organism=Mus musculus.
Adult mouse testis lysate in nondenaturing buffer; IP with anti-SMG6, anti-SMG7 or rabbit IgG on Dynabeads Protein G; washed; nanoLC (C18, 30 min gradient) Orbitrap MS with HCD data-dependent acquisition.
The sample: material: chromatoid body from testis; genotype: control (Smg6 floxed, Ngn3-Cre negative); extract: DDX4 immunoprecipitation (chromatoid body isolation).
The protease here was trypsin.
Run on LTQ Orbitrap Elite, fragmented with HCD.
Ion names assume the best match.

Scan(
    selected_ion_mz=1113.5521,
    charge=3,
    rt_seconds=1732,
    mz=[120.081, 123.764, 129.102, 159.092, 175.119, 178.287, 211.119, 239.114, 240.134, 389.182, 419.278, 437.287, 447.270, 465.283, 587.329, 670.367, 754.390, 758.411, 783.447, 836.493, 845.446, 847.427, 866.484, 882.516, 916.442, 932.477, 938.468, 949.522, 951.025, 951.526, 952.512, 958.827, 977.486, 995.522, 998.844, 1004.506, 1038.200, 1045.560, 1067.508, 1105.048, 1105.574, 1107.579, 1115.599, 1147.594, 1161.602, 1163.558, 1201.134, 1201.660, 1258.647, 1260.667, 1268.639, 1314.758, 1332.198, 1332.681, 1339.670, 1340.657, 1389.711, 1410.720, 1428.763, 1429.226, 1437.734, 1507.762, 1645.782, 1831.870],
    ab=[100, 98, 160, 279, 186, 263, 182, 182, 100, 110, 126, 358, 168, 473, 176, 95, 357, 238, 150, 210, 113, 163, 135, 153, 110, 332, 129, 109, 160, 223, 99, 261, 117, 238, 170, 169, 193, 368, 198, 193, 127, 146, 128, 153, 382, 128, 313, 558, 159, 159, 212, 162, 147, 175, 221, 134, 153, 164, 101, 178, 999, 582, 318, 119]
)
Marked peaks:
- b2-NH3(2+), 120.081
- imm W, 159.092
- y1, 175.119
- internal PAA, 240.134
- b5, 587.329
- y13(2+), 754.390
- b7, 783.447
- y14(2+), 847.427
- y7, 866.484
- b8, 882.516
- b15(2+), 916.442
- y8, 995.522
- b20-H2O(2+), 1163.558
- y10, 1268.639
- y11, 1339.670
- y12, 1410.720
- y13, 1507.762
- b14, 1645.782
- b15, 1831.870
Top candidate: VRAPYPVVEEENFDWPAAC(+57.02)IELEQHLAR
Posterior probability: 0.90
Mods: carbamidomethylation on C19
Intensity explained: 29%
Cleavages seen: 11 of 27
Source protein: F-box/WD repeat-containing protein 9 (Fbxw9, F8VPX2)
Stretches of unproven order: V1-Y5, P6-V7, E9-D14, C19-I20, L22-A27